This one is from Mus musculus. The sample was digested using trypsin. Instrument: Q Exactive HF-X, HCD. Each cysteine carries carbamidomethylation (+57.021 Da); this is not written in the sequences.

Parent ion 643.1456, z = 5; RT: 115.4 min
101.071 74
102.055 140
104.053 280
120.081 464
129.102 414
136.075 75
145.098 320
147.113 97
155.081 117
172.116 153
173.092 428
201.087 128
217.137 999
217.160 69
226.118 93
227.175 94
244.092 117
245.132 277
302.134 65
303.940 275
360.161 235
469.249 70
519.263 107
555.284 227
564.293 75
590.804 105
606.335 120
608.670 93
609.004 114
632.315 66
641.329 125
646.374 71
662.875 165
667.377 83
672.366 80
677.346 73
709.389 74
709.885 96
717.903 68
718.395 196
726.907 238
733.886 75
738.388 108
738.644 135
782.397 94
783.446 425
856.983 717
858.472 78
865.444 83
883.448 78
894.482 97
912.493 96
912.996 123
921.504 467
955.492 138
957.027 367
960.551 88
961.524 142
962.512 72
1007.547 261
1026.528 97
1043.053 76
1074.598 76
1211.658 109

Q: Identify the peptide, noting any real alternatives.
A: MIDPVKEAAATATAEFLQLHLESVEELKK, almost certain

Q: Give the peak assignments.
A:
217.137,a2
856.983,y14^2
921.504,y15^2
120.081,F immonium
173.092,internal-AT
783.446,y13^2
129.102,y1-18
957.027,y16^2
145.098,internal-AT-28
104.053,M immonium
245.132,b2
1007.547,y17^2
726.907,y12^2
360.161,b3
555.284,b11-18^2
718.395,y12-17^2
662.875,y11^2
961.524,y8
102.055,E immonium
955.492,b9
201.087,internal-EA
641.329,b13-18^2
912.996,y15-17^2
606.335,y10^2
155.081,internal-AT-18
1211.658,y10
590.804,b12-18^2
1026.528,b10
147.113,y1
912.493,y15-18^2
1074.598,y9
564.293,b11^2
101.071,Q immonium
677.346,b14-17^2
646.374,y5
469.249,b9-18^2
717.903,y12-18^2
302.134,internal-TAE

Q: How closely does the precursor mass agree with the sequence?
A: m/z calculated: 643.1442. Resulting error: +2.2 ppm.